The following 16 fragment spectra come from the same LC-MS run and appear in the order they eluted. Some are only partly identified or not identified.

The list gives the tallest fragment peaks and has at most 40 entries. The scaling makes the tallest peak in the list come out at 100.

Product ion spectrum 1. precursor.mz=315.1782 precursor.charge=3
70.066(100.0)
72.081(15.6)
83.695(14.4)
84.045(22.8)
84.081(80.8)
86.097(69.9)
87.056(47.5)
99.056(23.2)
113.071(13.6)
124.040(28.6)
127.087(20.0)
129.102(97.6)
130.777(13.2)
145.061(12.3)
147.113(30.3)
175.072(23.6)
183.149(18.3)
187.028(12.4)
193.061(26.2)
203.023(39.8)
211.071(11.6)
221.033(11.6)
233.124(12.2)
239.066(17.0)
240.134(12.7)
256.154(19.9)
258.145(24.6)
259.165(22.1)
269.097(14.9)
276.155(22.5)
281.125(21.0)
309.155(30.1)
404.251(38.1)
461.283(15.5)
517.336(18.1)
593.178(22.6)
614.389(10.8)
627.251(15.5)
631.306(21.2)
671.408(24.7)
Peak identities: y1 = 147.11 | y2 = 276.16 | y3 = 404.25 | y4 = 517.34 | y5 = 614.39 | y6 = 671.41 | y1-H2O = 129.10 | y2-H2O = 258.15 | a1 = 87.06 | immonium P = 70.07 | immonium E-H2O = 84.05 | immonium K-NH3 = 84.08 | immonium L/I = 86.10
Likeliest peptide: NASGPIKEK 99%
Chemical formula: C40H70N12O14
Backbone bonds with an ion: 6 of 8
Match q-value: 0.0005
From protein: Lymphoid-specific helicase (HELLS, Q9NRZ9)

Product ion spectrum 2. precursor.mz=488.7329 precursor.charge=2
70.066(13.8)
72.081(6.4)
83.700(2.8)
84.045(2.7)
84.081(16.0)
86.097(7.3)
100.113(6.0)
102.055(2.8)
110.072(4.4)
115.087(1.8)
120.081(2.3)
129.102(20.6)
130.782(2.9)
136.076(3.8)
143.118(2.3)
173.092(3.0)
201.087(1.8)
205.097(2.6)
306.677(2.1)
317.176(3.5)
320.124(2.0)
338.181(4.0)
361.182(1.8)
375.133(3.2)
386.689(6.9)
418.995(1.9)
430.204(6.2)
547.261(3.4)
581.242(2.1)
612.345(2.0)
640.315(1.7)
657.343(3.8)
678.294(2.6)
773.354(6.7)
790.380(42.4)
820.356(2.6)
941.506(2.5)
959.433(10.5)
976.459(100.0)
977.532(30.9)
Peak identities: y1 = 205.10 | y2 = 320.12 | y4 = 547.26 | y7 = 820.36 | b4 = 430.20 | b6 = 657.34 | b7²⁺ = 386.69 | b6-NH3 = 640.32 | precursor = 976.46 | immonium E-H2O = 84.05 | immonium E = 102.06
Likeliest peptide: RSGEARDW 90%
Chemical formula: C40H61N15O14
Backbone bonds with an ion: 4 of 7
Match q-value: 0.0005
From protein: Transcriptional repressor p66-alpha (GATAD2A, Q86YP4)

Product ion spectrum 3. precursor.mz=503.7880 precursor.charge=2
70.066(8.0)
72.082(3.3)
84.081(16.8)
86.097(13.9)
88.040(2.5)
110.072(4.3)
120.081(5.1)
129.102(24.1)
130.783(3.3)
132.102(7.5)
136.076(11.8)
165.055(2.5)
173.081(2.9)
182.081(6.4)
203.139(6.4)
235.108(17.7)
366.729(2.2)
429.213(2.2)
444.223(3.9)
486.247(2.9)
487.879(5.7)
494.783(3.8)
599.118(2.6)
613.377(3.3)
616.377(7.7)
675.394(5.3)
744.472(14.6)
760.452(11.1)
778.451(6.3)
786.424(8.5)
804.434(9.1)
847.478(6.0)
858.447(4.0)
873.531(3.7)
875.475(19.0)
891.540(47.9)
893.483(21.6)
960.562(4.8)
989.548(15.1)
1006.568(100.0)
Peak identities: y1 = 132.10 | y2 = 203.14 | y5 = 616.38 | y6 = 744.47 | y7 = 891.54 | b5 = 675.39 | b6 = 804.43 | b7 = 875.48 | y7-H2O = 873.53 | b6-H2O = 786.42 | b7-NH3 = 858.45 | a1 = 88.04 | a2 = 235.11 | a7 = 847.48 | precursor-H2O²⁺ = 494.78 | precursor = 1006.57 | immonium K-NH3 = 84.08 | immonium L/I = 86.10 | immonium F = 120.08
Likeliest peptide: DFKRKEAL 99%
Chemical formula: C45H75N13O13
Backbone bonds with an ion: 6 of 7
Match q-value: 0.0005
From protein: Signal transducer and activator of transcription 4 (STAT4, Q14765)

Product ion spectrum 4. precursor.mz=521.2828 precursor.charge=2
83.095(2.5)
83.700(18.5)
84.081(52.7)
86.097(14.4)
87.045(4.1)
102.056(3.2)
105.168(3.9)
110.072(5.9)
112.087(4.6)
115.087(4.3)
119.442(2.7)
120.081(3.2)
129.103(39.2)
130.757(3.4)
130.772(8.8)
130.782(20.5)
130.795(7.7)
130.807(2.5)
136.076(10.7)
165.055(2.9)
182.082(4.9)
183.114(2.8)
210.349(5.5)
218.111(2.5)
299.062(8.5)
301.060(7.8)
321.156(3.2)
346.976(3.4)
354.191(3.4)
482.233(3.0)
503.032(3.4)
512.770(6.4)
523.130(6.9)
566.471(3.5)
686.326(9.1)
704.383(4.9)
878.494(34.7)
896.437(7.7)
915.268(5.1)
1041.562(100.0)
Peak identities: y1 = 182.08 | y5 = 686.33 | b6 = 704.38 | y2-NH3 = 321.16 | y7-NH3 = 896.44 | b2-NH3 = 183.11 | precursor-NH3²⁺ = 512.77 | precursor = 1041.56 | immonium K-NH3 = 84.08 | immonium R-NH3 = 112.09 | immonium F = 120.08 | immonium Y = 136.08
Likeliest peptide: KARNSFRY 90%
Chemical formula: C46H72N16O12
Backbone bonds with an ion: 3 of 7
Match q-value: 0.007
From protein: Large ribosomal subunit protein eL28 (RPL28, P46779)

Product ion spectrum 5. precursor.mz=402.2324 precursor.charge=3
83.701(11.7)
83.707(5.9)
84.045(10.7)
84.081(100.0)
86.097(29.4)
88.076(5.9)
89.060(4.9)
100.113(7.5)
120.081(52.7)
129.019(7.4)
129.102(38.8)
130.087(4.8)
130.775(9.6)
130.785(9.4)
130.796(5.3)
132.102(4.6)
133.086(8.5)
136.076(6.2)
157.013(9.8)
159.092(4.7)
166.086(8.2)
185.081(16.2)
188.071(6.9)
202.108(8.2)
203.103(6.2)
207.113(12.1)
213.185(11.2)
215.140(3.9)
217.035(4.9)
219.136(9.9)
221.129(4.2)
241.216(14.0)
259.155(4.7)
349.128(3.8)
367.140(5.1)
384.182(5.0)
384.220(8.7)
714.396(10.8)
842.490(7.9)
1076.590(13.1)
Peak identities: y1 = 166.09 | y5 = 714.40 | y6 = 842.49 | y8 = 1076.59 | immonium K-NH3 = 84.08 | immonium F = 120.08 | immonium Y = 136.08
Likeliest peptide: KSFKKRYTF 99%
Chemical formula: C58H89N15O13
Backbone bonds with an ion: 4 of 8
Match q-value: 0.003
From protein: Zinc finger protein 335 (ZNF335, Q9H4Z2)

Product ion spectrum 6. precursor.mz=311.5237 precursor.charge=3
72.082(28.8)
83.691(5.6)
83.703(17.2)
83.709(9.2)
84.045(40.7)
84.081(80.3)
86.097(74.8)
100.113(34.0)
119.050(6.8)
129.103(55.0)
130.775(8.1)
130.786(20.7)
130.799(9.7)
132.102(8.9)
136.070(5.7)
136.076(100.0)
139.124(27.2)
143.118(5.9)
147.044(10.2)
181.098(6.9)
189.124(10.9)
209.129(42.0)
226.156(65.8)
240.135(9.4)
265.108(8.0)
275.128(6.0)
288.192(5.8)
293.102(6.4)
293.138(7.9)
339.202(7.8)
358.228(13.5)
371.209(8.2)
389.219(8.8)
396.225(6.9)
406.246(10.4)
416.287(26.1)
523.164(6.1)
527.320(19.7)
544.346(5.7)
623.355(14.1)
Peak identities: y1 = 132.10 | y2 = 189.12 | y3 = 288.19 | y4 = 416.29 | y5 = 544.35 | b2 = 226.16 | b3 = 389.22 | y5-NH3 = 527.32 | b2-NH3 = 209.13 | b3-H2O = 371.21 | immonium V = 72.08 | immonium Q-NH3 = 84.05 | immonium K-NH3 = 84.08 | immonium L/I = 86.10 | immonium Y = 136.08
Likeliest peptide: KPYQKVGL 99%
Chemical formula: C44H73N11O11
Backbone bonds with an ion: 6 of 7
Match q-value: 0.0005
From protein: SWI/SNF-related matrix-associated actin-dependent regulator of chromatin subfamily A containing DEAD/H box 1 (SMARCAD1, Q9H4L7)

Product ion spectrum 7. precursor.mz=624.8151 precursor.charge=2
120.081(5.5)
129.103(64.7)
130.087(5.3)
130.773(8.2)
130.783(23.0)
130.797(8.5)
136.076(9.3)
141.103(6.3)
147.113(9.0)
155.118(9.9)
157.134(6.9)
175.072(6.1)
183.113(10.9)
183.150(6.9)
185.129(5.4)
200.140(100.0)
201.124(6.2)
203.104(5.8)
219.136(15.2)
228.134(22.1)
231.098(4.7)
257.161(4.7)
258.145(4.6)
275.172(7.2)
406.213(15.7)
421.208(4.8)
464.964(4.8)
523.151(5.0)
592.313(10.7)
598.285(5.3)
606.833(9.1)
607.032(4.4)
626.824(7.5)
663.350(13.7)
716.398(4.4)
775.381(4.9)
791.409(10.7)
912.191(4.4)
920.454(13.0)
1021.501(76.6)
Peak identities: y1 = 147.11 | y2 = 275.17 | y3 = 406.21 | y5 = 592.31 | y6 = 663.35 | y7 = 791.41 | y8 = 920.45 | y9 = 1021.50 | b2 = 228.13 | y1-H2O = 129.10 | y1-NH3 = 130.09 | y2-H2O = 257.16 | y2-NH3 = 258.15 | a2 = 200.14 | TE-CO internal = 203.10 | TE internal = 231.10
Likeliest peptide: NITEQASVMQK 99%
Chemical formula: C51H89N15O19S
Backbone bonds with an ion: 8 of 10
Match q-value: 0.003
From protein: Deubiquitinating protein VCPIP1 (VCPIP1, Q96JH7)

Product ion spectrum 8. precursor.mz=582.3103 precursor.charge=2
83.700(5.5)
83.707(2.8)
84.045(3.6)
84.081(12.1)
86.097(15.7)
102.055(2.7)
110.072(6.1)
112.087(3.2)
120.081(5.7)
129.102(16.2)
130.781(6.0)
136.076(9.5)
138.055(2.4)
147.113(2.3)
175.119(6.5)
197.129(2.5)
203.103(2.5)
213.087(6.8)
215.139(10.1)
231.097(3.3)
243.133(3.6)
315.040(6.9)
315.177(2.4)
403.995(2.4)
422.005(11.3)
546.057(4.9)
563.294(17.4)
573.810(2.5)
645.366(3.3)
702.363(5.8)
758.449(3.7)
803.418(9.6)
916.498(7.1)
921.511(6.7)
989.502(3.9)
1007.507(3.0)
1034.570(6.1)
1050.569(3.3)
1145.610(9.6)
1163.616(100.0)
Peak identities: y1 = 175.12 | y5 = 563.29 | y9 = 1034.57 | b2 = 231.10 | b9 = 989.50 | y6-NH3 = 702.36 | y7-NH3 = 803.42 | y8-NH3 = 916.50 | b2-H2O = 213.09 | a1 = 102.06 | a2 = 203.10 | precursor = 1163.62 | immonium E-H2O = 84.05 | immonium L/I = 86.10 | immonium R-NH3 = 112.09 | immonium F = 120.08
Likeliest peptide: ETLTRPFSGR 90%
Chemical formula: C50H82N16O16
Backbone bonds with an ion: 4 of 9
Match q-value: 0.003
From protein: Small ribosomal subunit protein mS34 (MRPS34, P82930)

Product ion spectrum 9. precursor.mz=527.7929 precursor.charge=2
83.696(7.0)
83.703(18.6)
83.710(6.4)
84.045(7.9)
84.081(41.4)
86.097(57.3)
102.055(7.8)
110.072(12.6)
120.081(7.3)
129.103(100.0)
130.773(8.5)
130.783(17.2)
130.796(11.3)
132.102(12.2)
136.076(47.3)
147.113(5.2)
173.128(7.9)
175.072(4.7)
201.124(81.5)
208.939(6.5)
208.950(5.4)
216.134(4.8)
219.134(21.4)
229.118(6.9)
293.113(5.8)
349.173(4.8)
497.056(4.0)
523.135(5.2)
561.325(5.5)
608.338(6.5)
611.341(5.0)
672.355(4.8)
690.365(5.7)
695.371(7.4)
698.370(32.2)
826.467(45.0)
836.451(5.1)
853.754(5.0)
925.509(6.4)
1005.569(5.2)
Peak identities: y1 = 132.10 | y2 = 219.13 | y5 = 611.34 | y6 = 698.37 | y7 = 826.47 | b2 = 229.12 | b7 = 836.45 | a2 = 201.12 | KS internal = 216.13 | immonium K-NH3 = 84.08 | immonium L/I = 86.10 | immonium Y = 136.08
Likeliest peptide: DIKSKTYSL 90%
Chemical formula: C47H79N11O16
Backbone bonds with an ion: 5 of 8
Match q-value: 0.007
From protein: E3 ubiquitin-protein ligase RNF8 (RNF8, O76064)

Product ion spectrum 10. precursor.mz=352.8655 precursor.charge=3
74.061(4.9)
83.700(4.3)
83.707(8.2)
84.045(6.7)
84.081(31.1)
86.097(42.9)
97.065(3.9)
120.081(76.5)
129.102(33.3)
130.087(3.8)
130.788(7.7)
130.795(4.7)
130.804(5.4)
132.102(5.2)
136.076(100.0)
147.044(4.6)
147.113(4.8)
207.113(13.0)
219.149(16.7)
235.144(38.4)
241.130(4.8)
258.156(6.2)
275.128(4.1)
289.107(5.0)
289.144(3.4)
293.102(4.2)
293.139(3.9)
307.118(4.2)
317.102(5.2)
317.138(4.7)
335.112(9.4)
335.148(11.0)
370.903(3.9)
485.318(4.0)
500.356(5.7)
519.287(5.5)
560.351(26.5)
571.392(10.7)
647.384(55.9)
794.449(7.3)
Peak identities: y1 = 147.11 | y1²⁺ = 74.06 | y5 = 560.35 | y6 = 647.38 | y7 = 794.45 | y1-H2O = 129.10 | y1-NH3 = 130.09 | y4-H2O = 485.32 | a2 = 235.14 | immonium K-NH3 = 84.08 | immonium L/I = 86.10 | immonium F = 120.08 | immonium Y = 136.08
Likeliest peptide: YVFSGSRLK 98%
Chemical formula: C49H77N13O13
Backbone bonds with an ion: 4 of 8
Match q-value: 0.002
From protein: Staphylococcal nuclease domain-containing protein 1 (SND1, Q7KZF4)

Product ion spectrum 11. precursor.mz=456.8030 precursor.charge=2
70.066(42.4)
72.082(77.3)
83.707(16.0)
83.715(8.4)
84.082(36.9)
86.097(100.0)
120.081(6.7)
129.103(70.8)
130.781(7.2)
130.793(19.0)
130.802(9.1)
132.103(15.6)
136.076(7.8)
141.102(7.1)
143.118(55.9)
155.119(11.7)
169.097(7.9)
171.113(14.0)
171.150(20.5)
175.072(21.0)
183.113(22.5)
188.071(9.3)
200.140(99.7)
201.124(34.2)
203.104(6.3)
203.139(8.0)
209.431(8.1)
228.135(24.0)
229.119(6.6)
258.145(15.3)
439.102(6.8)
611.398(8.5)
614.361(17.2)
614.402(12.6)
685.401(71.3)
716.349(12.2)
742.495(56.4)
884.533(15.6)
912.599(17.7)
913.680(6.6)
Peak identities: y1 = 132.10 | y2 = 203.14 | y6 = 614.40 | y7 = 742.50 | b2 = 171.11 | a2 = 143.12 | precursor = 912.60 | immonium V = 72.08 | immonium K-NH3 = 84.08 | immonium L/I = 86.10
Likeliest peptide: AVKARLAAL 60% / other 40%

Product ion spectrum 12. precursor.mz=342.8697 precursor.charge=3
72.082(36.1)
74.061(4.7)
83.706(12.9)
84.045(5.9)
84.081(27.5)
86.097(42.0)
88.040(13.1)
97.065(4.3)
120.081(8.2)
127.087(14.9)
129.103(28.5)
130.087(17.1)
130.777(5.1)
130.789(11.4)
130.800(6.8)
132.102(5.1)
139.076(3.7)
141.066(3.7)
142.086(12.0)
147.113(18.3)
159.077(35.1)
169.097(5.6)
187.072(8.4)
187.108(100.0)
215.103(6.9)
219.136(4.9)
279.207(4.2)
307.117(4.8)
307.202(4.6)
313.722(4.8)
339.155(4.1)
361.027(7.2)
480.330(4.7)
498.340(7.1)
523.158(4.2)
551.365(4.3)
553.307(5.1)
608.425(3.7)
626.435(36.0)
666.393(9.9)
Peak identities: y1 = 147.11 | y1²⁺ = 74.06 | y5 = 626.44 | y5²⁺ = 313.72 | b2 = 215.10 | y1-H2O = 129.10 | y1-NH3 = 130.09 | a1 = 88.04 | a2 = 187.11 | DA-CO internal = 159.08 | AP internal = 169.10 | DA internal = 187.07 | PRLL internal = 480.33 | immonium V = 72.08 | immonium K-NH3 = 84.08 | immonium L/I = 86.10
Likeliest peptide: DVDAPRLLK 90%
Chemical formula: C45H79N13O14
Backbone bonds with an ion: 3 of 8
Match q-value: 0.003
From protein: SEC14-like protein 1 (SEC14L1, Q92503)

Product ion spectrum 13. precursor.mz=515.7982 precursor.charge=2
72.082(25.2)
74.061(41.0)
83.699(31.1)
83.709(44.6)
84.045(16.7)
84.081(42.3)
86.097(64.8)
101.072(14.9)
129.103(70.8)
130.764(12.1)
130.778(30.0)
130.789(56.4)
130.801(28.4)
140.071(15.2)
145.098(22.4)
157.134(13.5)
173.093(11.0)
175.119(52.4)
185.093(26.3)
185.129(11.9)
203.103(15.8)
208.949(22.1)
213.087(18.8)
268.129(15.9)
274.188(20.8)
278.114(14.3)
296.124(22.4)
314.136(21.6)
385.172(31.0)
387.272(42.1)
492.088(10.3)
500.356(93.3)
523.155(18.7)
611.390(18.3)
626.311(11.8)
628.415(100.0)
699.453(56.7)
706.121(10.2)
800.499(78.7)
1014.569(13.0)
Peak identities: y1 = 175.12 | y2 = 274.19 | y3 = 387.27 | y4 = 500.36 | y5 = 628.42 | y6 = 699.45 | y7 = 800.50 | y5-NH3 = 611.39 | b2-H2O = 213.09 | b3-H2O = 314.14 | b4-H2O = 385.17 | b6-H2O = 626.31 | a2 = 203.10 | TA-CO internal = 145.10 | TA internal = 173.09 | immonium V = 72.08 | immonium T = 74.06 | immonium E-H2O = 84.05 | immonium L/I = 86.10 | immonium Q = 101.07
Likeliest peptide: ETTAQILVR 99%
Chemical formula: C44H79N13O15
Backbone bonds with an ion: 7 of 8
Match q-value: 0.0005
From protein: Mitochondrial sodium/calcium exchanger protein (SLC8B1, Q6J4K2)

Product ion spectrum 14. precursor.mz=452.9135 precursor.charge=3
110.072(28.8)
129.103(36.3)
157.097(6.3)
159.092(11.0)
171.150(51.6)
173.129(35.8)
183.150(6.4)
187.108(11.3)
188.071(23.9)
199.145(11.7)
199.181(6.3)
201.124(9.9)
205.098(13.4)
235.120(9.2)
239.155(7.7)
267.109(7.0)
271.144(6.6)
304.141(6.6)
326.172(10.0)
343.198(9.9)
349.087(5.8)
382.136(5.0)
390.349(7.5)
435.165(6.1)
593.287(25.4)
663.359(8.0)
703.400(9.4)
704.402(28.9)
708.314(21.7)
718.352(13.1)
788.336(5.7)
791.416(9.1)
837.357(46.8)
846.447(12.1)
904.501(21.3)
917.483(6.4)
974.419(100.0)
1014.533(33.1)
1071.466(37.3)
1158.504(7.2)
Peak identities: y1 = 205.10 | y5 = 718.35 | y6 = 846.45 | y7 = 917.48 | y8 = 1014.53 | b3 = 343.20 | b3-NH3 = 326.17 | immonium W = 159.09
Likeliest peptide: KVDPAKDRELW 99%
Chemical formula: C61H97N17O18
Backbone bonds with an ion: 5 of 10
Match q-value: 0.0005
From protein: Growth arrest-specific protein 7 (GAS7, O60861)
Likely interfering peptide: VVSPHEDMRTW (3+, m/z 452.88): b2 = 199.15 | y4 = 593.29 | y5 = 708.31 | y6 = 837.36 | y7 = 974.42 | y8 = 1071.47 | y9 = 1158.50

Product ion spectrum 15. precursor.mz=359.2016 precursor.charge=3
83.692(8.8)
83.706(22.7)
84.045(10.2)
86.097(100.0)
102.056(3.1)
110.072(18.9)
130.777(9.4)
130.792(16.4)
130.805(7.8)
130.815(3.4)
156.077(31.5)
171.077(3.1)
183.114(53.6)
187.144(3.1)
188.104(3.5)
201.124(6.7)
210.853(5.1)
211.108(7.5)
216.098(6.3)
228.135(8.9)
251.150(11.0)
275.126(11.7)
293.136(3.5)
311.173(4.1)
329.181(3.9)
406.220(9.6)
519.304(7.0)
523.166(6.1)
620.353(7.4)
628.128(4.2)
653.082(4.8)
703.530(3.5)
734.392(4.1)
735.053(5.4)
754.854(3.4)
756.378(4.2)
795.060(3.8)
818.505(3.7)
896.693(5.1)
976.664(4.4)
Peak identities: y1 = 156.08 | y2 = 293.14 | y3 = 406.22 | y4 = 519.30 | y5 = 620.35 | y6 = 734.39 | y2-H2O = 275.13 | b2-H2O = 211.11 | a1 = 102.06 | a2 = 201.12 | NT-CO internal = 188.10 | NT internal = 216.10 | LN internal = 228.14 | IH internal = 251.15 | LNT-H2O internal = 311.17 | LNT internal = 329.18 | immonium E-H2O = 84.05 | immonium L/I = 86.10 | immonium H = 110.07
Likeliest peptide: EVLNTLIHH 99%
Chemical formula: C48H78N14O14
Backbone bonds with an ion: 6 of 8
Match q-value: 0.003
From protein: F-box/WD repeat-containing protein 11 (FBXW11, Q9UKB1)

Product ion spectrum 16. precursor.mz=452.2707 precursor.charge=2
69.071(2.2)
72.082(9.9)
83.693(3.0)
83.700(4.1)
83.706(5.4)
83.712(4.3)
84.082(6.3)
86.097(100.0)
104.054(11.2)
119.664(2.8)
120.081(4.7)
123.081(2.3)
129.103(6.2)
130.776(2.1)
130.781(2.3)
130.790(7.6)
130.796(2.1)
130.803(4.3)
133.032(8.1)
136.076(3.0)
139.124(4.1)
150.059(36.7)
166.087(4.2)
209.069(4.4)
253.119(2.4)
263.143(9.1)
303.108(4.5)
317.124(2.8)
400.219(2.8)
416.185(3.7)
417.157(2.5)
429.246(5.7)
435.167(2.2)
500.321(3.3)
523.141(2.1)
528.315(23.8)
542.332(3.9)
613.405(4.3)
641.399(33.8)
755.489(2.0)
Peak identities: y1 = 150.06 | y2 = 263.14 | b5 = 429.25 | b6 = 528.32 | b7 = 641.40 | a6 = 500.32 | a7 = 613.41 | immonium V = 72.08 | immonium K-NH3 = 84.08 | immonium L/I = 86.10 | immonium M = 104.05
Likeliest peptide: KGSGVVIIM 85% / other 15%
Chemical formula: C40H74N10O11S
Backbone bonds with an ion: 4 of 8
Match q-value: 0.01
From protein: Peroxisomal multifunctional enzyme type 2 (HSD17B4, P51659)

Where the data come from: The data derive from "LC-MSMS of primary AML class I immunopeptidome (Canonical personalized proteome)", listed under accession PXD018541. The sample was sourced from Homo sapiens. The study sought tumor-specific antigens for an anti-leukemia vaccine by deep profiling of MHC class I-presented peptides from primary acute myeloid leukemia samples of 19 patients. Immunopeptidomes were searched against personalized canonical proteomes derived from each patient's RNA sequencing. One patient sample was expanded as a xenograft tumor in immunodeficient mice. The sample: material: leukemic blasts; clinical group: acute myeloid leukemia; extract: MHC class I peptides. Keep in mind that nobody digested this sample with a protease before measuring it. The spectra were recorded on Q Exactive HF.